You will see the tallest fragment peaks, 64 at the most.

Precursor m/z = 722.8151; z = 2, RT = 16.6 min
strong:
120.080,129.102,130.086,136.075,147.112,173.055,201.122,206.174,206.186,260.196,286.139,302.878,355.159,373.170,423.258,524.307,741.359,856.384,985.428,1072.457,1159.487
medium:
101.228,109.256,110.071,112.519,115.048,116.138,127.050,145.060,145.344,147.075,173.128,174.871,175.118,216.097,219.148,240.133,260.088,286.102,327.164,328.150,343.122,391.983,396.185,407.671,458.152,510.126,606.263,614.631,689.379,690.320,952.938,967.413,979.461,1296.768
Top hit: GDLSSEDGC[+57.0215]TYLK [secure, 99%]
Mods: carbamidomethylation on C9 | Molecular formula: C59H93N15O25S | Monoisotopic mass: 1443.6188 Da | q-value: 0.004 | Protein match: Methylcrotonoyl-CoA carboxylase subunit alpha, mitochondrial (Mccc1, Q99MR8) | Position in protein: 583-595 | Species: Mus musculus | Neutral mass: 1443.616 Da | Cleavage: one end was not made by the enzyme | Order not fixed by the main ion series: G1-D2, G8-C9
Interpreted peaks: 129.102 -> y1-H2O, 130.086 -> y1-NH3, 136.075 -> Imm-Y, 145.060 -> a2, 147.112 -> y1, 173.055 -> b2, 173.128 -> internal LS-CO, 201.122 -> internal LS, 260.196 -> y2, 286.139 -> b3, 355.159 -> b4-H2O, 373.170 -> b4, 423.258 -> y3, 524.307 -> y4, 741.359 -> y6, 856.384 -> y7, 967.413 -> y8-H2O, 985.428 -> y8, 1072.457 -> y9, 1159.487 -> y10

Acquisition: The origin of the sample is Mus musculus. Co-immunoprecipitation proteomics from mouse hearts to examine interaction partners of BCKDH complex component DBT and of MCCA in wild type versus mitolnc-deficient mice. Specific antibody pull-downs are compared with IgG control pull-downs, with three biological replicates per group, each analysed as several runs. Protein digestion was performed with trypsin. Acquisition: HCD on Q Exactive.